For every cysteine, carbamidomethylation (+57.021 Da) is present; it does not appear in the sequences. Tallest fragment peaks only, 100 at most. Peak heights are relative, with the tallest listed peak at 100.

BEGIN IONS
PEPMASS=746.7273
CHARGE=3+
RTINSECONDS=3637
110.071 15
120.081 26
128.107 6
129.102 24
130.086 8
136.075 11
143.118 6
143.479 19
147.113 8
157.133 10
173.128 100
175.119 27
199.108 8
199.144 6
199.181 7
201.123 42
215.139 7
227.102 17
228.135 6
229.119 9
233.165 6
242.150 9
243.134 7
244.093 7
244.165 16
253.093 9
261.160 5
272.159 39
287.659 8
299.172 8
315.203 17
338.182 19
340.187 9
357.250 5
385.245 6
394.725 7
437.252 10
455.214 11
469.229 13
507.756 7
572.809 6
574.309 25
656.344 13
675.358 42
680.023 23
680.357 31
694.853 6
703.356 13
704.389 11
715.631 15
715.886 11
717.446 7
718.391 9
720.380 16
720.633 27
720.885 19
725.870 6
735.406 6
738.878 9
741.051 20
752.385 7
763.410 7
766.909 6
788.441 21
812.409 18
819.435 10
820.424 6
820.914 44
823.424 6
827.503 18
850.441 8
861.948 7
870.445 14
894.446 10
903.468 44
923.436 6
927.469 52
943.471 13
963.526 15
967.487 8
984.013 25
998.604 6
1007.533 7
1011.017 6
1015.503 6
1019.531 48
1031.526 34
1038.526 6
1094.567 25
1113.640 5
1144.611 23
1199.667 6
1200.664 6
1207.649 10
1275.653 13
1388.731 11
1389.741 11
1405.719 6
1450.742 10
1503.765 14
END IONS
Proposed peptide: SLAINVHDLMLQDITHVYR
Confidence: high, 99%
Molecular formula: C99H160N28O29S | Theoretical neutral mass: 2237.1627 Da | Share of listed intensity explained: 67% | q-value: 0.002 | Taxon: Caenorhabditis elegans | Measured neutral mass: 2237.160 Da | Cleavage: one end was not made by the enzyme | Stretches of unproven order: S1-L2
Labelled peaks: 175.12 y1 | 338.18 y2 | 437.25 y3 | 574.31 y4 | 287.66 y4++ | 675.36 y5 | 788.44 y6 | 394.73 y6++ | 903.47 y7 | 1031.53 y8 | 1144.61 y9 | 572.81 y9++ | 1275.65 y10 | 1388.73 y11 | 1503.77 y12 | 752.39 y12++ | 820.91 y13++ | 870.45 y14++ | 927.47 y15++ | 984.01 y16++ | 656.34 y16+++ | 1019.53 y17++ | 680.02 y17+++ | 201.12 b2 | 272.16 b3 | 385.25 b4 | 850.44 b8 | 963.53 b9 | 1094.57 b10 | 1207.65 b11 | 1450.74 b13 | 725.87 b13++ | 507.76 y8-NH3++ | 812.41 y13-NH3++ | 1011.02 y17-NH3++ | 718.39 b7-NH3 | 173.13 a2 | 244.17 a3 | 357.25 a4 | 741.05 p-NH3+++ | 215.14 internal IT | 228.14 internal IN | 229.12 internal DL | 242.15 internal LQ | 244.09 internal QD | 253.09 internal HD | 299.17 internal AIN | 110.07 immonium H | 136.08 immonium Y | 680.36 y17+++ isotope | 1389.74 y11 isotope

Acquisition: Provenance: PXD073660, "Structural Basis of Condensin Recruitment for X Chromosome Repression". The biological source of the sample is Caenorhabditis elegans. Sample details: treatment: BS3 cross-linking; dose: 0.5 mM BS3; extract: in-gel trypsin digest of cross-linked bands. Peptides were generated by digestion with trypsin. The measurements were made on Orbitrap Ascend.